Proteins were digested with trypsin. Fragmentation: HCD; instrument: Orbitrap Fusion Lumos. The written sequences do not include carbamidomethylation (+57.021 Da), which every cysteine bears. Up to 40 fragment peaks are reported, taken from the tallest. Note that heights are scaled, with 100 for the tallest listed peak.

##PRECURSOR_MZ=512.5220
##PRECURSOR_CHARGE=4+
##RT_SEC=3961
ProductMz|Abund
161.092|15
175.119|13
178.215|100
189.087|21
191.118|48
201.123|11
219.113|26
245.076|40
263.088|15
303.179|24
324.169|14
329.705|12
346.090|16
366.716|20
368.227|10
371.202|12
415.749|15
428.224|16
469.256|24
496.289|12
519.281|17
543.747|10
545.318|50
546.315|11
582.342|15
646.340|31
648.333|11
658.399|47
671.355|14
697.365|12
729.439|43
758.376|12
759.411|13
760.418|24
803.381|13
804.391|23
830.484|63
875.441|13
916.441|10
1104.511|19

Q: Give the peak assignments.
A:
175.119	y1
303.179	y2
545.318	y3
658.399	y4
329.705	y4²⁺
729.439	y5
830.484	y6
415.749	y6²⁺
189.087	b2
646.340	b6
1104.511	b10
543.747	b10-H2O²⁺
161.092	a2
346.090	internal DDD
371.202	internal K[GG]Q

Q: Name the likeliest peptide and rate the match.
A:
* STIKTDLDDDITALK[GG]QR 0.99

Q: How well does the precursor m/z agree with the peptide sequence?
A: Theoretical m/z = 512.5221, thus error = -0.2 ppm.